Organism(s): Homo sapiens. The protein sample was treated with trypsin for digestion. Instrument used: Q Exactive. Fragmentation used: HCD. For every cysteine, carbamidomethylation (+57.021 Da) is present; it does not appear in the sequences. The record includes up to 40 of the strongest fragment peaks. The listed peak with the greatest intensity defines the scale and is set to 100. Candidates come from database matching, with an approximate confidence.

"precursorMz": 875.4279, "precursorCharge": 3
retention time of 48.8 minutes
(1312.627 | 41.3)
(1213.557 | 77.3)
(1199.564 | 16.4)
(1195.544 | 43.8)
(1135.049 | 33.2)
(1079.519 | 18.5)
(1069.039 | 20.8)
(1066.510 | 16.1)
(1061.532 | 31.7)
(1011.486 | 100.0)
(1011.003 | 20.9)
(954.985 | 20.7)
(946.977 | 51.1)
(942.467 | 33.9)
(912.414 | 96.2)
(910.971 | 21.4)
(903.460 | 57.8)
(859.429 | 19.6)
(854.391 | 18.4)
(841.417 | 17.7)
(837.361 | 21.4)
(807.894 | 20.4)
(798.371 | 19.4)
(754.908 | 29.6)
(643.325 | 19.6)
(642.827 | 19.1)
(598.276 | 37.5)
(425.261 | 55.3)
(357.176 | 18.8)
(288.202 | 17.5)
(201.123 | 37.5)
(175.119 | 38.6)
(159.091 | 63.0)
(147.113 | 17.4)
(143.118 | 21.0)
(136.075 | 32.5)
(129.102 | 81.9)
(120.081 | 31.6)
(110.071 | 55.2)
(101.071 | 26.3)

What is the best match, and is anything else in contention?
GIWHNDNKSFLVW(+15.99)VNEEDHLR (90%)

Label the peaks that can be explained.
y8 1011.486, y7 912.414, y9 1213.557, imm W 159.091, y3 425.261, imm H 110.071, y9-H2O 1195.544, prec^2+ 1312.627, y1 175.119, y9-H2O^2+ 598.276, y15-H2O^2+ 942.467, imm F 120.081, b7 837.361, a2 143.118, y6 798.371, y2 288.202, b10 1199.564

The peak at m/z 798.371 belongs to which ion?
m/z 798.371 is identified as y6, representing the last 6 residues (EEDHLR), charge 1+.

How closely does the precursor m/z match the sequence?
The theoretical m/z is 875.4262, which gives an error of +1.9 ppm.

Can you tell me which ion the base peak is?
m/z 1011.486 represents y8, namely the last 8 residues (VNEEDHLR), charge 1+.

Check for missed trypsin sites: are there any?
Missed sites: 1, after K8.